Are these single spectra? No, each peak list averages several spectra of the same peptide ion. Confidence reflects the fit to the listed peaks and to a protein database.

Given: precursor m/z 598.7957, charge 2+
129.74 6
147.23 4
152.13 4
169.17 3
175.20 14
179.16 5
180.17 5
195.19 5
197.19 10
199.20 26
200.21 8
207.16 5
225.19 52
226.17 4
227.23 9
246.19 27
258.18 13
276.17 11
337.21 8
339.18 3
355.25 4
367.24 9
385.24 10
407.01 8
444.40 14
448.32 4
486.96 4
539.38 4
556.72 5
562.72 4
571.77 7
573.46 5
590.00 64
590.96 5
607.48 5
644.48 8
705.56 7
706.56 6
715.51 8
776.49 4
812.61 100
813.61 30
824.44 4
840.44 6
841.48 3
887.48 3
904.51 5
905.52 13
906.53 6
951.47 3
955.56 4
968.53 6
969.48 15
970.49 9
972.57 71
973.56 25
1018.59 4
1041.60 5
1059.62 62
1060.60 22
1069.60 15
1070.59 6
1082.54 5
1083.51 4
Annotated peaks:
y1	175.20
y4	444.40
y5	573.46
y6	644.48
y7	715.51
y8	812.61
y8^2	407.01
y9	972.57
y9^2	486.96
y10	1059.62
b2	225.19
b3	385.24
b8	824.44
y3-18	355.25
y9-17	955.56
y10-18	1041.60
b2-18	207.16
b3-18	367.24
b9-18	905.52
a2	197.19
prec-18^2	590.00
y8 isotope	813.61
b9-18 isotope	906.53
y9 isotope	973.56
y10 isotope	1060.60
Candidate: HSC(cam)PAAEAVVR (confidence 99%)
Modified residues: carbamidomethylation on C3 | Molecular formula: C49H81N17O16S | Calculated mass: 1195.5768 Da | Intensity explained: 67% | Backbone bonds with an ion: 9 of 10 | Order not fixed by the main ion series: none

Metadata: The sample comes from Zea mays. Fragmentation | HCD. The fragment scans are low resolution (about ±0.5 m/z).